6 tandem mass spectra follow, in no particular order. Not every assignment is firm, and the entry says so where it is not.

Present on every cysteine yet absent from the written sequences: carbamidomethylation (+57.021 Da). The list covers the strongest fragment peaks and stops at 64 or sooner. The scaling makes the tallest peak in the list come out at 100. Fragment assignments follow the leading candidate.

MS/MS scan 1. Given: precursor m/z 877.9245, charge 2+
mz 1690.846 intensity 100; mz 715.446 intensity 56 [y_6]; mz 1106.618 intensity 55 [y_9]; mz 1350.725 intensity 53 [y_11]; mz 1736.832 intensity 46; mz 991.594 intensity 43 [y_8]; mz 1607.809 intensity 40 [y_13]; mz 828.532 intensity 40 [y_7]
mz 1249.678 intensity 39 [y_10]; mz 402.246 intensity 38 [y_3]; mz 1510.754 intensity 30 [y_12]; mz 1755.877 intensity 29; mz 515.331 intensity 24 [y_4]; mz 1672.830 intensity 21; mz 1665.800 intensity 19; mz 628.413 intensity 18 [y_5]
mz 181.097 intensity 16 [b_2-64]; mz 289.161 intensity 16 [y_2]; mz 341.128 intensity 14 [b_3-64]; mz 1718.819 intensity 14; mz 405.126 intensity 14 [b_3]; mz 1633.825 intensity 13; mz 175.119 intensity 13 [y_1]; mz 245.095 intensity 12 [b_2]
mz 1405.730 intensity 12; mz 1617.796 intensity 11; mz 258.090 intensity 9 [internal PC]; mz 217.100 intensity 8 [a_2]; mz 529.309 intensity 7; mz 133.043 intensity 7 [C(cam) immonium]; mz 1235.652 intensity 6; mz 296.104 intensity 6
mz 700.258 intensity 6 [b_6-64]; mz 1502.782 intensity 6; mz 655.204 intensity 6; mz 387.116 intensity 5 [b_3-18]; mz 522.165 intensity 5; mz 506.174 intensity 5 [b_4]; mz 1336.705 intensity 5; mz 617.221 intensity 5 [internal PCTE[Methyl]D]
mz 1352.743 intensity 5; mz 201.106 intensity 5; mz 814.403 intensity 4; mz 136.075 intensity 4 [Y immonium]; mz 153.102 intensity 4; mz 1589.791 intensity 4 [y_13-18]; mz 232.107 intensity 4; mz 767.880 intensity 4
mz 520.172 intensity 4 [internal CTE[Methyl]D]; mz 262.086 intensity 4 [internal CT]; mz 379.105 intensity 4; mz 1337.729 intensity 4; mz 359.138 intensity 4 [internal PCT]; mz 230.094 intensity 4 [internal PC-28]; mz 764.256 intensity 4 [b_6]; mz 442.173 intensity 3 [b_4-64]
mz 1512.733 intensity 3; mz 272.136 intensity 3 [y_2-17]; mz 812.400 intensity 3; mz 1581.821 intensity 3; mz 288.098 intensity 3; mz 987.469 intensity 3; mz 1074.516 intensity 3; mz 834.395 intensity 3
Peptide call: M[Oxidation]PCTE[Methyl]DYLSLILNR 90%

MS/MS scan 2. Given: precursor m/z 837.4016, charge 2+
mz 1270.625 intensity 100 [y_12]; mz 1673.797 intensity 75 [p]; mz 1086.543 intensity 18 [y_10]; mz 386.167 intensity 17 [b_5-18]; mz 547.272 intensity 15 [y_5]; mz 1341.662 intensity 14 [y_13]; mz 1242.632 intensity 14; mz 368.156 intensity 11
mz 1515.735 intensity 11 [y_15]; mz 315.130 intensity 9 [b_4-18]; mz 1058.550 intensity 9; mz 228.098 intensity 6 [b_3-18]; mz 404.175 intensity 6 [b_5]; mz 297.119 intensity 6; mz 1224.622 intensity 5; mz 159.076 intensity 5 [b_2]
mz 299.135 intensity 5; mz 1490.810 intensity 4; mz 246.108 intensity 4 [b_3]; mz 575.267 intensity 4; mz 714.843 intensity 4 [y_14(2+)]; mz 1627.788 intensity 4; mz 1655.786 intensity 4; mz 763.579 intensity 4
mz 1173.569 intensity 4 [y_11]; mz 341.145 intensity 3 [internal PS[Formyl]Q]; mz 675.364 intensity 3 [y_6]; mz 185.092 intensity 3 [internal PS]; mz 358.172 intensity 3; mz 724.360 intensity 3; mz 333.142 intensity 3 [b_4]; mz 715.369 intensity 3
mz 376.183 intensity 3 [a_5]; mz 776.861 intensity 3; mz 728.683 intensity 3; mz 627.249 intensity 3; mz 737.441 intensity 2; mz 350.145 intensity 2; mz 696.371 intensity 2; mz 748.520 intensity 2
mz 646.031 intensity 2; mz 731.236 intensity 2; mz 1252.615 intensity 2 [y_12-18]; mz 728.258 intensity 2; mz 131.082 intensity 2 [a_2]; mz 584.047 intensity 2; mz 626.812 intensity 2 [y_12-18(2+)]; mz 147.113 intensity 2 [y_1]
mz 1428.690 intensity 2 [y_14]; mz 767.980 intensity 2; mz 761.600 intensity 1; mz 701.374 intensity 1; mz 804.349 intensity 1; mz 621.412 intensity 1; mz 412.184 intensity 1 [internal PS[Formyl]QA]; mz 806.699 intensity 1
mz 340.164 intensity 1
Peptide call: SASSAPSPS[Formyl]QAKPSSEK 55% / SASSAPS[Formyl]PSQAKPSSEK 30% / anything else 15%
The fragments leave the site open.

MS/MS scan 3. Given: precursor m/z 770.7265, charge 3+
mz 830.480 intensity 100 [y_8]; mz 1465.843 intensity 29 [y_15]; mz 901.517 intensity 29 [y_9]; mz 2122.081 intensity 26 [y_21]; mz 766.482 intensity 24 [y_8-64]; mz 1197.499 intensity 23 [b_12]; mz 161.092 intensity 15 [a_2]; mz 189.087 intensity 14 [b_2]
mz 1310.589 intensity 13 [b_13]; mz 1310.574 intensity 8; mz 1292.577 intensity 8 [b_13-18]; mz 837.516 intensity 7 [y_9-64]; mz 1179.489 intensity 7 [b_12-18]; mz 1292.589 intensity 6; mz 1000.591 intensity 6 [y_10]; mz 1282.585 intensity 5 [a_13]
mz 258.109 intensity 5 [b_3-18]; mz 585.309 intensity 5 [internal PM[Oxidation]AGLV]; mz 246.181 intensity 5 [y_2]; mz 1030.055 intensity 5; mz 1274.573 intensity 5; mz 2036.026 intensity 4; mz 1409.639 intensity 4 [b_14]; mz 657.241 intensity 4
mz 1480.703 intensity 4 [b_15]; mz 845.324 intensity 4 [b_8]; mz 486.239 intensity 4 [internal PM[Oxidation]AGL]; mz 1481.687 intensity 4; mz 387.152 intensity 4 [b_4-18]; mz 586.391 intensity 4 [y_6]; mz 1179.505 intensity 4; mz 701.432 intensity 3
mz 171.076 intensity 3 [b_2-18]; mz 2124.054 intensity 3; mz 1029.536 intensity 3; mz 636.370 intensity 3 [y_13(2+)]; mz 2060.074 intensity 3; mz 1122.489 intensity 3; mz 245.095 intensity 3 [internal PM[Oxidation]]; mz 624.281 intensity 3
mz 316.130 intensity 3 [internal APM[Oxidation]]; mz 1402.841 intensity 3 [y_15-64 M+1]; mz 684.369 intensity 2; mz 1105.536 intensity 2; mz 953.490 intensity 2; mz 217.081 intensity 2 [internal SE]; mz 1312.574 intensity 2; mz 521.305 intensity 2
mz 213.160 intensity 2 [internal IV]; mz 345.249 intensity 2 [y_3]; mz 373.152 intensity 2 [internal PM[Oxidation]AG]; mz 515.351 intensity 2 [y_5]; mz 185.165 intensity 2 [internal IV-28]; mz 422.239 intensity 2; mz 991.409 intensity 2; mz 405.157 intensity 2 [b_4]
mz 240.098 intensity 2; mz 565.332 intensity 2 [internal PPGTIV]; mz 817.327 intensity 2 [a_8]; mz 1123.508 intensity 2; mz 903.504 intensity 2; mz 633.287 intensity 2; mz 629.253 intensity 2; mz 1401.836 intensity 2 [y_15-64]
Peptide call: TSSETS[Formyl]SHPPGTIVAPM[Oxidation]AGLVVK 35% / TSSETSS[Formyl]HPPGTIVAPM[Oxidation]AGLVVK 35% / TSSET[Formyl]SSHPPGTIVAPM[Oxidation]AGLVVK 20%
The fragments leave the site open.

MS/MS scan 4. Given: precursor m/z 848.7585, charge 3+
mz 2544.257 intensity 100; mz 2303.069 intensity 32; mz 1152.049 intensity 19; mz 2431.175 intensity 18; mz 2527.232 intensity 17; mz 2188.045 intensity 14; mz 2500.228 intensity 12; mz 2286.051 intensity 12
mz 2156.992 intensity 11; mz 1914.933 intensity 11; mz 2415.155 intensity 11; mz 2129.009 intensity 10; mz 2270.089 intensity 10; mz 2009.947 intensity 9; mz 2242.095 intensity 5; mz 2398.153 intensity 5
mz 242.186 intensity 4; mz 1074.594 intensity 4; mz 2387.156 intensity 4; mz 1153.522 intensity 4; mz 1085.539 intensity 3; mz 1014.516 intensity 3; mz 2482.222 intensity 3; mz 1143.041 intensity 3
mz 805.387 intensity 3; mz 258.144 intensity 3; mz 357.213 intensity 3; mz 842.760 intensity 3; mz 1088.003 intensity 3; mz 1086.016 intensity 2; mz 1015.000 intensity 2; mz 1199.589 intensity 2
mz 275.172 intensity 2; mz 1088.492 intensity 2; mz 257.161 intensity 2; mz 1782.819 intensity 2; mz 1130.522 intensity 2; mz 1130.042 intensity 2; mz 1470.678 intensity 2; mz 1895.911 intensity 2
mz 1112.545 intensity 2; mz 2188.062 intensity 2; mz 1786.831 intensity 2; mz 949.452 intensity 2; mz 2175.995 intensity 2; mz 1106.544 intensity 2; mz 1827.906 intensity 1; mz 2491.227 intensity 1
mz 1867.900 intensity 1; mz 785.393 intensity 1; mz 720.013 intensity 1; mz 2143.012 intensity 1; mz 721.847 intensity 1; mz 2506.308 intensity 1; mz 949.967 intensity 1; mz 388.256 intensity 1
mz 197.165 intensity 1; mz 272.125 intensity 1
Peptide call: no reliable match

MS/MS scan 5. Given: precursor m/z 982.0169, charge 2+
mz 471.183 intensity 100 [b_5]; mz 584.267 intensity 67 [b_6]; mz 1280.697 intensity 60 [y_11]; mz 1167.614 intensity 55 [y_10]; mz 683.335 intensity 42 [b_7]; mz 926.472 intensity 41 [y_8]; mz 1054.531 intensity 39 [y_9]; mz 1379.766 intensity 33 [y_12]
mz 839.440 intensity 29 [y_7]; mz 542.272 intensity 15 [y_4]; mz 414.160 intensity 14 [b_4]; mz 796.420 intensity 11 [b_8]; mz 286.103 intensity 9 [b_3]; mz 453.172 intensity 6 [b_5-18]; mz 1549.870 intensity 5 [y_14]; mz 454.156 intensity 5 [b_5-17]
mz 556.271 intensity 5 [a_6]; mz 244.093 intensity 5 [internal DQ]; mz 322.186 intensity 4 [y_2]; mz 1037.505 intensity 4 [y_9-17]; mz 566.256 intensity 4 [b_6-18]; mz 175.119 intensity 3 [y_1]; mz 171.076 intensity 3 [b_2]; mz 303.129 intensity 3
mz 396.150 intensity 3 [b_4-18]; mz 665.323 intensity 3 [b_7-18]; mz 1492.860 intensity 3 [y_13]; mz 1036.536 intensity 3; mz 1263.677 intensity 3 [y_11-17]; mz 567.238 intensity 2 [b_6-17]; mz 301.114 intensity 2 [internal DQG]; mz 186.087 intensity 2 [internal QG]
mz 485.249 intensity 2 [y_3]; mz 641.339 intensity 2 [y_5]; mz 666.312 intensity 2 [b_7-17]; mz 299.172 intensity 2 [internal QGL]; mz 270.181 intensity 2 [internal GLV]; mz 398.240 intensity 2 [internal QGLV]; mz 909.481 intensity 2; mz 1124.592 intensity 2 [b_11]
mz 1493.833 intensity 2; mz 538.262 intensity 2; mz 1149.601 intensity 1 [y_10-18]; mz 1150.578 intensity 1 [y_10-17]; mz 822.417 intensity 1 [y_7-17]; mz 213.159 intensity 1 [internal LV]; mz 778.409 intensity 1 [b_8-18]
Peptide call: [Formyl]-AADQGLVILQSPTVGYFR 35% / anything else 65%

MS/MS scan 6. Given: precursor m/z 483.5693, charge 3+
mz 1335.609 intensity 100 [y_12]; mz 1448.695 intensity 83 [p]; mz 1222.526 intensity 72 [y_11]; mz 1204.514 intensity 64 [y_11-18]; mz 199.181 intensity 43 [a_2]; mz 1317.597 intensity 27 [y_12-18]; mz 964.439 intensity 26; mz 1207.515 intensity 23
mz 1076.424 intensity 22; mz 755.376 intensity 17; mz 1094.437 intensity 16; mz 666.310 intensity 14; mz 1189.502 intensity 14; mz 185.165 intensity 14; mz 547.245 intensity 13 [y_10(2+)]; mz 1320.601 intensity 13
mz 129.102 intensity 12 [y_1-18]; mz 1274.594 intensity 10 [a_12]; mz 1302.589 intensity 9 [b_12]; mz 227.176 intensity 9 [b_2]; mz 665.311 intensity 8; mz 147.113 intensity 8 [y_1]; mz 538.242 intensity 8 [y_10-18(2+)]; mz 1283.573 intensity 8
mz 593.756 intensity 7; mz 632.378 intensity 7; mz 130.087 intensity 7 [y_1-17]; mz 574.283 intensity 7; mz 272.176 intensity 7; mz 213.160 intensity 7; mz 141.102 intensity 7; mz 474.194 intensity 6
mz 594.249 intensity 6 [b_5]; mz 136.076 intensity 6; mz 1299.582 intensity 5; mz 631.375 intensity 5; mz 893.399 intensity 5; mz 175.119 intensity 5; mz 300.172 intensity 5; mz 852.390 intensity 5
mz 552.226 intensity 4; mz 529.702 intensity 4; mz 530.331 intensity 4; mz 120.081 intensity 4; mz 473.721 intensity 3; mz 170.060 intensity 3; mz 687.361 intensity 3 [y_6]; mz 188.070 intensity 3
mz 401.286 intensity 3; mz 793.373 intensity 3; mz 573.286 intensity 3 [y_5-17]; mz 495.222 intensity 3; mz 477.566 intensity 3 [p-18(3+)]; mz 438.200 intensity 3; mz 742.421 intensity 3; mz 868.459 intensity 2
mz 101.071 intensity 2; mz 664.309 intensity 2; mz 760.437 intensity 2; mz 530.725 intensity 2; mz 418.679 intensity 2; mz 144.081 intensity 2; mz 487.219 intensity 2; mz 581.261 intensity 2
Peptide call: IIEEAPAPNISEK + a calcium ion in place of two protons (+37.947 Da) (site open) 90%

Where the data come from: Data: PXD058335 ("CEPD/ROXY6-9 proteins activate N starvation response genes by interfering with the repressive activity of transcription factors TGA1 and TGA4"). The sample comes from Arabidopsis thaliana. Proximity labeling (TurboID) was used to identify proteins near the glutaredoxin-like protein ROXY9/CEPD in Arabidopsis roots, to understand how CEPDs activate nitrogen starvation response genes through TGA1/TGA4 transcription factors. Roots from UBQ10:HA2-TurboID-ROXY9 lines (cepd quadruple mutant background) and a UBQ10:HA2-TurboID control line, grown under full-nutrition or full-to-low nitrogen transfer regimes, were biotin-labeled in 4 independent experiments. Digested with trypsin. MS used: Q Exactive HF. Fragment m/z values are singly charged equivalents where a charge could be assigned, and as recorded otherwise.